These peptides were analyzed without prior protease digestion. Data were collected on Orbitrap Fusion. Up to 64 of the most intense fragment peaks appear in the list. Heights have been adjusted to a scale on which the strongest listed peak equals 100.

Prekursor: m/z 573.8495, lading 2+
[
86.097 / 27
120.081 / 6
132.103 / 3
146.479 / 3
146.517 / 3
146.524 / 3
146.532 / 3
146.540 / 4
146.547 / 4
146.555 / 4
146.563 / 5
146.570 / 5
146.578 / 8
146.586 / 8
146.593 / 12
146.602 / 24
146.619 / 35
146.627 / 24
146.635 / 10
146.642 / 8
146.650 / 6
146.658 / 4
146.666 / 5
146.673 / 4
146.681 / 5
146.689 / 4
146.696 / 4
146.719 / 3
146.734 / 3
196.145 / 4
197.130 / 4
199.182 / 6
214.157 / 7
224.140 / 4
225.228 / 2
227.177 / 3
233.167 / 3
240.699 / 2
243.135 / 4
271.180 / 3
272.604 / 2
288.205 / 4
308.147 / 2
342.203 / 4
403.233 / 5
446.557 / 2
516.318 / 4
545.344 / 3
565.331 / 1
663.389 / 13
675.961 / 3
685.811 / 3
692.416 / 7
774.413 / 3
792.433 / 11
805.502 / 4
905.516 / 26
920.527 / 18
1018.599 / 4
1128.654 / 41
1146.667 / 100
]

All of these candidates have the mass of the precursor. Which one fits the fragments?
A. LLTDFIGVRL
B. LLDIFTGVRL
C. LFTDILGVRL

Selected: B, LLDIFTGVRL. b and y ions matched to peaks: 4 for A, 8 for B and 2 for C.

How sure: 99%
Ions assigned: {"86.097": "imm. L/I", "120.081": "imm. F", "132.103": "y1", "199.182": "a2", "227.177": "b2", "271.180": "y2-NH3", "288.205": "y2", "342.203": "b3", "545.344": "y5", "692.416": "y6", "805.502": "y7", "920.527": "y8"}
Apparently also in the isolation window: QLLEFLDRL (2+), giving y3 403.233, y4 516.318, y5 663.389, y6 792.433, y7 905.516, y8 1018.599